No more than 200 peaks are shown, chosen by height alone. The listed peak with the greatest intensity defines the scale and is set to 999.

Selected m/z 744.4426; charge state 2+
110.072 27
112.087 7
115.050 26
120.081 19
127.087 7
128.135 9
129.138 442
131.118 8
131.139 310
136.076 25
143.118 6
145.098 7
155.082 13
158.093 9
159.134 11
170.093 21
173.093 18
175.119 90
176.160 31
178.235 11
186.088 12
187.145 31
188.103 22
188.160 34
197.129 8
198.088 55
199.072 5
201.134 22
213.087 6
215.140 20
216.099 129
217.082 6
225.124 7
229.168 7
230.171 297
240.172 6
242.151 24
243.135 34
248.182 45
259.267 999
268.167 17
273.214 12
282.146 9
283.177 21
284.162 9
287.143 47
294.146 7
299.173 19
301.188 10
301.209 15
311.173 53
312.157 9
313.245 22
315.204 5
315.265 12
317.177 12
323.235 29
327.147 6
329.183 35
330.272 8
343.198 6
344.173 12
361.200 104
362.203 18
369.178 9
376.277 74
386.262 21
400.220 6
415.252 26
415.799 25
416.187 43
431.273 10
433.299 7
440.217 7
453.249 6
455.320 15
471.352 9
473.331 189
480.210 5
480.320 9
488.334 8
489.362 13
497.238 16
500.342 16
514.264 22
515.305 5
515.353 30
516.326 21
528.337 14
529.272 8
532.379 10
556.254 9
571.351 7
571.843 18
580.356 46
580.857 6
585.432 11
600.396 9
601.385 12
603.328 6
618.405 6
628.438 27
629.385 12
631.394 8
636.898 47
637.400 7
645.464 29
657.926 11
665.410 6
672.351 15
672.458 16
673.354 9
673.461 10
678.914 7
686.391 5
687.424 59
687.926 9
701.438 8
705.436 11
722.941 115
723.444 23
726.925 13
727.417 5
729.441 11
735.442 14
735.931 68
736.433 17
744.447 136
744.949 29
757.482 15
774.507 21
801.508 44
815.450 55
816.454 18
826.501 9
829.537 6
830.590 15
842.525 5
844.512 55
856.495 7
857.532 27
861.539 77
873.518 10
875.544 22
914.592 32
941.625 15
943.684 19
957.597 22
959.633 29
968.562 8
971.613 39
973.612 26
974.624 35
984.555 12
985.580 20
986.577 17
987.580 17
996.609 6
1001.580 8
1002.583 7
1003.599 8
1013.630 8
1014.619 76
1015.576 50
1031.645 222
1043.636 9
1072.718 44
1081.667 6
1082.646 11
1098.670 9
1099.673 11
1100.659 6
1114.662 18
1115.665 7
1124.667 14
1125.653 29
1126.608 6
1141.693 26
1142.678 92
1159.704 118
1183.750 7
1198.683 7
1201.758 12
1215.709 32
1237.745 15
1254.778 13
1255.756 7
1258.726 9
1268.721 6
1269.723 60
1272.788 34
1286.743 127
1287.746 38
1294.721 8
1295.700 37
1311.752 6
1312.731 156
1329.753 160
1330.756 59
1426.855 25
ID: [Acetyl]-MIEIEK[TMT6plex]PK[TMT6plex] - 90%
Modifications: acetylation on the N-terminus, a TMT 6/10/11-plex tag on K6 and a TMT 6/10/11-plex tag on K8
Molecular formula: C62[13C]8H120N12[15N]2O18S
Explained intensity: 26%
Taxon: Bacillus subtilis
Precursor neutral mass: 1486.871 Da
Fragment assignments: 376.277 (y1) | 473.331 (y2) | 830.590 (y3) | 959.633 (y4) | 480.320 (y4^2) | 1072.718 (y5) | 1201.758 (y6) | 601.385 (y6^2) | 657.926 (y7^2) | 287.143 (b2) | 416.187 (b3) | 529.272 (b4) | 1015.576 (b6) | 455.320 (y2-18) | 941.625 (y4-18) | 1183.750 (y6-18) | 987.580 (a6) | 735.442 (precursor-18^2) | 744.447 (precursor^2) | 230.171 (tag ion) | 128.135 (reporter ion) | 129.138 (reporter ion) | 131.139 (reporter ion) | 744.949 (precursor^2 isotope)

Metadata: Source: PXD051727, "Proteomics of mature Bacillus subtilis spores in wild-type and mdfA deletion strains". The sample is from Bacillus subtilis PY79. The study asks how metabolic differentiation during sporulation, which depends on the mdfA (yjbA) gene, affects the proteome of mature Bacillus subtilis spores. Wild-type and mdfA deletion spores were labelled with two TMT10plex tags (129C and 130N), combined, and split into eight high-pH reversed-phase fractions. Conditions of this sample: strain: PY79; material: mature spores; extract: high pH reversed-phase peptide fraction; fraction: 4. Protein digestion was performed with trypsin. Source instrument: Orbitrap Fusion.